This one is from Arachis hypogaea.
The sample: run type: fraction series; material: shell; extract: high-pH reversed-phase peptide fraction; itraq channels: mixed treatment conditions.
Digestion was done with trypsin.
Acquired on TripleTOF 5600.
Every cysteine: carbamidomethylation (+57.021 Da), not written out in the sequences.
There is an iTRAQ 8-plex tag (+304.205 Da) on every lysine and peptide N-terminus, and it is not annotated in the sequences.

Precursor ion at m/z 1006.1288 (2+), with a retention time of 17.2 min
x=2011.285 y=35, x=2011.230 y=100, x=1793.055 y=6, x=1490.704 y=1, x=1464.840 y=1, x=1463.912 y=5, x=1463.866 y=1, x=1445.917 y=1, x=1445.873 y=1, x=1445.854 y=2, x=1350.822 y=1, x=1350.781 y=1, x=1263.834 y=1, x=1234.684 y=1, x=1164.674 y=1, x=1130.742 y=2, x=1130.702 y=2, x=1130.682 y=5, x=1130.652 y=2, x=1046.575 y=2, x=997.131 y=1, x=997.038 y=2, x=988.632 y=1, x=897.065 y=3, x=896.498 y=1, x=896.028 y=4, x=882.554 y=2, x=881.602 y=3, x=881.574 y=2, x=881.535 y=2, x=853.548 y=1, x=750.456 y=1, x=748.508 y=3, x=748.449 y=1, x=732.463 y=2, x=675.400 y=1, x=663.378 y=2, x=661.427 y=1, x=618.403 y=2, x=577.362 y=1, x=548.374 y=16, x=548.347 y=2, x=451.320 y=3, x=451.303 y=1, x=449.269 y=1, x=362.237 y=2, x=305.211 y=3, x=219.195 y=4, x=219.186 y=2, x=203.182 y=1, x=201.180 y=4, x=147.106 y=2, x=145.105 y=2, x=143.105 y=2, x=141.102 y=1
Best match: GSKPWVSLPK - good, 90%
Calculated monoisotopic mass: 2010.2394 Da
Error: +1.8 ppm
Matched intensity: 14%
Bond coverage: 6 of 9
Measured neutral mass: 2010.243 Da
Residues the ladder does not order: P4-S7
Peak labels: b1 at 362.237, b2 at 449.269, y1 at 451.320, y2 at 548.374, b8²⁺ at 732.463, b3 at 881.574, precursor-H2O²⁺ at 997.131, y7 at 1130.682, b7 at 1350.781, b8-H2O at 1445.873, b8 at 1463.866